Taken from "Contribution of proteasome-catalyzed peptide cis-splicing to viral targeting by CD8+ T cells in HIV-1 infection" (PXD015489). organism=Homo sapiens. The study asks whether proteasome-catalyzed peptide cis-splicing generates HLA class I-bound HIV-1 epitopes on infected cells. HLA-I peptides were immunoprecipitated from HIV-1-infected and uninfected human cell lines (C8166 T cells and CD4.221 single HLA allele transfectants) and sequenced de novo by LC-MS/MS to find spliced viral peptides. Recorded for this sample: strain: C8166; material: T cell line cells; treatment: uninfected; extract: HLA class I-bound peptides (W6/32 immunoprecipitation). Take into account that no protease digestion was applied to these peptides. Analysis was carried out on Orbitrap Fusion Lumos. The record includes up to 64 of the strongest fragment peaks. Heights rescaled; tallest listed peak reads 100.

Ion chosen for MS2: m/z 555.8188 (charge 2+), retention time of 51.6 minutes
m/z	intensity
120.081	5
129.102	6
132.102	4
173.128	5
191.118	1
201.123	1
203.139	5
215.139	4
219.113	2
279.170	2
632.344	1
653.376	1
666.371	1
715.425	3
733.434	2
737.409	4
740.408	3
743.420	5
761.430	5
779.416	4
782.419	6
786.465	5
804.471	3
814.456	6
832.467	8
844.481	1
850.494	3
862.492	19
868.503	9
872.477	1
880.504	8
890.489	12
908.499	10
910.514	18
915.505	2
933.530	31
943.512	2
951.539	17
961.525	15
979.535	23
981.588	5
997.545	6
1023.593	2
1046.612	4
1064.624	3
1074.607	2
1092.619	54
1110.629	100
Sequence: SLKERFAFL - 99%
Molecular formula: C53H83N13O13
Error: -0.3 ppm
Bond coverage: 7 of 8
From protein: BTB/POZ domain-containing protein 1 (BTBD1, Q9H0C5)
Protein positions: 54-62
Organism: Homo sapiens
Measured neutral mass: 1109.623 Da
Explained peaks: 132.102 [y1+], 279.170 [y2+], 653.376 [y5+], 782.419 [y6+], 910.514 [y7+], 1023.593 [y8+], 201.123 [b2+], 761.430 [b6+], 832.467 [b7+], 979.535 [b8+], 743.420 [b6-H2O+], 814.456 [b7-H2O+], 961.525 [b8-H2O+], 173.128 [a2+], 733.434 [a6+], 804.471 [a7+], 951.539 [a8+], 1110.629 [precursor+], 120.081 [imm. F]